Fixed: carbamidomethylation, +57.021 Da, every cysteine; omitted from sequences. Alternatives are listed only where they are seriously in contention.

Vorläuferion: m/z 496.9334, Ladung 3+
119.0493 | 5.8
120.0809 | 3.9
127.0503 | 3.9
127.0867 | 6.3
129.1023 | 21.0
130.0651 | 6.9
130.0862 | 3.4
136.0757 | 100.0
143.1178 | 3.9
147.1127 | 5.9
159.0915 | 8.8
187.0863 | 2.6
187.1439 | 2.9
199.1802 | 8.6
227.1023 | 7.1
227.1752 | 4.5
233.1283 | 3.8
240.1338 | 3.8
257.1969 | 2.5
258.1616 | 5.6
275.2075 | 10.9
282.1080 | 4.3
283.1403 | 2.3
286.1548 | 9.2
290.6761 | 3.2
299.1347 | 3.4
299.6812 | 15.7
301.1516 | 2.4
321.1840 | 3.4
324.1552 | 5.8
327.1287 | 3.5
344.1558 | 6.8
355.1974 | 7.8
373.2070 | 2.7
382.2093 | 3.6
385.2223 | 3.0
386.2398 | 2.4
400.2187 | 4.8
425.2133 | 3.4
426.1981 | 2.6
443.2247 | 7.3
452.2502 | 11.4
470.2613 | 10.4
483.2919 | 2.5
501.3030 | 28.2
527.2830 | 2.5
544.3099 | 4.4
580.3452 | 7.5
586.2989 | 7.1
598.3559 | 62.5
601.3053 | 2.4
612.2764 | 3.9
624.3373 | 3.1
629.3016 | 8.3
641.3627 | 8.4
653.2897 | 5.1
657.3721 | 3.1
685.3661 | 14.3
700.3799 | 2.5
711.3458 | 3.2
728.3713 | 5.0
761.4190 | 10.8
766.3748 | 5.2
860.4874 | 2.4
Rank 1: (+43.01)-GDKVWVYPPEKK
Chance of being right: 0.85
Competing matches: another sequence or form - 0.15
Formula: C70H105N17O19; Calculated mass: 1487.7773 Da; Share of listed intensity explained: 72%; Taxon: Homo sapiens; Measured neutral mass: 1487.778 Da; Order not shown by the fragments: G1-K3, P9-E10
Ions assigned: 147.1127 y1; 275.2075 y2; 501.3030 y4; 598.3559 y5; 299.6812 y5 2+; 761.4190 y6; 860.4874 y7; 344.1558 b3; 443.2247 b4; 629.3016 b5; 728.3713 b6; 129.1023 y1-H2O; 130.0862 y1-NH3; 257.1969 y2-H2O; 386.2398 y3-H2O; 483.2919 y4-H2O; 580.3452 y5-H2O; 290.6761 y5-H2O 2+; 327.1287 b3-NH3; 425.2133 b4-H2O; 426.1981 b4-NH3; 612.2764 b5-NH3; 711.3458 b6-NH3; 601.3053 a5; 700.3799 a6; 227.1023 internal PE; 258.1616 internal VW-CO; 286.1548 internal VW; 324.1552 internal PPE; 355.1974 internal PEK; 385.2223 internal VWV; 452.2502 internal PPEK; 136.0757 imm. Y; 159.0915 imm. W

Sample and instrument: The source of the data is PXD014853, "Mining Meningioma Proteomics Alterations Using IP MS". Material from Homo sapiens was analysed. Conditions of this sample: material: brain tumor tissue lysate; treatment: immunoprecipitation with anti-ANXA2 antibody; extract: ANXA2 immunoprecipitate, SDS-PAGE separated. Protease: trypsin. Mass spectrometer Q Exactive, fragmentation HCD.